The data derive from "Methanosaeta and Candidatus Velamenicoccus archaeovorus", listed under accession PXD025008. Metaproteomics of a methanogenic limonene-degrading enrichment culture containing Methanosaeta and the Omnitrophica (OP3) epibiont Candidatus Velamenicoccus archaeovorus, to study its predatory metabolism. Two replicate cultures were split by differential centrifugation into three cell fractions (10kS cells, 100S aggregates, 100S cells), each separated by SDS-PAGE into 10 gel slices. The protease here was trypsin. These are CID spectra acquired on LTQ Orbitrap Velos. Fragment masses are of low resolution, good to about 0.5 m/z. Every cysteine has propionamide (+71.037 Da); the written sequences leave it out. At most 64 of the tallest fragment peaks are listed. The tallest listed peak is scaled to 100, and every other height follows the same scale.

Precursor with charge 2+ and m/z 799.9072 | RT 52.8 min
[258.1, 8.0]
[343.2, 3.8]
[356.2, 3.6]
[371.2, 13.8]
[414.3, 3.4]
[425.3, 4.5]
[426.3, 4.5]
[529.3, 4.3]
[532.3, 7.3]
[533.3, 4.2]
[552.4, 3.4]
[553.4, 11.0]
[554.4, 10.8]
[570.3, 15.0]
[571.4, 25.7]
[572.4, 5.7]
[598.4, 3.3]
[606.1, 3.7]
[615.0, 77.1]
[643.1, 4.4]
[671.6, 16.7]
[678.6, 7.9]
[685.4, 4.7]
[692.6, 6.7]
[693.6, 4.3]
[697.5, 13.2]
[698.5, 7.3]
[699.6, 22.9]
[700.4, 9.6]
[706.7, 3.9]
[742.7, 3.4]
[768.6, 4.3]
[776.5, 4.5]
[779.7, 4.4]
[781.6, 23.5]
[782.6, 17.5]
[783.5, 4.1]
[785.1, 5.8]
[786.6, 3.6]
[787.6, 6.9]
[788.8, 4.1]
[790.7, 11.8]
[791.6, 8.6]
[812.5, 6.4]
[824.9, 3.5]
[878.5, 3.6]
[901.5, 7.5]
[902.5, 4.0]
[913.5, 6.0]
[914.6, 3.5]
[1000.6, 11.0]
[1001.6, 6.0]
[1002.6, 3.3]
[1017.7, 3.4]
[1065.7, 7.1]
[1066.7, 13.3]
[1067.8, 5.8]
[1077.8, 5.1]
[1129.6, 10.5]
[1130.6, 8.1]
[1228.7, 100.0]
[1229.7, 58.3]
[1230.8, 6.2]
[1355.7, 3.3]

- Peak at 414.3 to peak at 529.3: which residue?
  The gap equals 115.0 and corresponds to aspartate (D), which has a residue mass of 115.0.

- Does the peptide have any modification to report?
  Modified: yes (oxidation on M8).

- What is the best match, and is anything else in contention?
  DAAIPDGM[Oxidation]IAVDIGPK, confident

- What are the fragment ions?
  y_4 (414.3), y_5 (529.3), y_7 (699.6), y_8 (812.5), y_12 (1228.7), y_12^2 (615.0), y_13^2 (671.6), b_3 (258.1), b_4 (371.2), b_14 (1355.7), a_4 (343.2), precursor-H2O^2 (790.7), y_7 13C (700.4), y_12 13C (1229.7)

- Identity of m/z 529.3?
  At m/z 529.3: y_5, corresponding to the last 5 residues (DIGPK), charge 1+.